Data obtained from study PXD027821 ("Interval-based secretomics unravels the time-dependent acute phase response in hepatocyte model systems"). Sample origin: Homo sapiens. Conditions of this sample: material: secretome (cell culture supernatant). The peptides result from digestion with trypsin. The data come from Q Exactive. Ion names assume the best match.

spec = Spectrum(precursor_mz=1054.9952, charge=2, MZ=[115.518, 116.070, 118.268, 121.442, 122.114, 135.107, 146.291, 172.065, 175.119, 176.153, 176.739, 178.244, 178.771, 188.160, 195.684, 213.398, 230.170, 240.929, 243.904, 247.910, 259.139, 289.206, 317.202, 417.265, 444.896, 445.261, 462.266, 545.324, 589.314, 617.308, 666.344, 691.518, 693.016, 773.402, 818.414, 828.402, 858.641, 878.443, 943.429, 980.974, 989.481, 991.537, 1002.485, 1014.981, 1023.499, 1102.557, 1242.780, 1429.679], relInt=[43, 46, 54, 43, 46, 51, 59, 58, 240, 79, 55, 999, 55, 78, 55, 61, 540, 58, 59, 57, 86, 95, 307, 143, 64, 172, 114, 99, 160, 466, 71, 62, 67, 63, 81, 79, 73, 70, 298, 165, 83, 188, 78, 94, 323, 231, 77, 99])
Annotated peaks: 175.12: y1+ +R; 462.27: y4+ +SVT; 818.41: y7+ +NNQ; 989.48: y9+ +NG; 1102.56: y10+ +L; 317.20: b1+ +(tmt)-S; 445.26: b2+ +Q; 617.31: b4+ +GD; 259.14: y2-NH3+; 828.40: b6-CH4SO+; 943.43: b7-CH4SO+; 289.21: a1+; 417.27: a2+; 589.31: a4+; 230.17: cleaved tag
Proposed sequence: (tmt)-SQGDM(ox)QDLNGNNQSVTR
Conf.: 0.99
Molecular formula: C79[13C]4H138N27[15N]O34S
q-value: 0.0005
Source protein: Signal transducer and activator of transcription 3 (STAT3, P40763)
Residues: 181-197
Protein's organism: Homo sapiens
Measured neutral mass: 2107.976 Da
Residues the ladder does not order: G3-D4, M5-D7, N9-G10, N11-Q13, S14-T16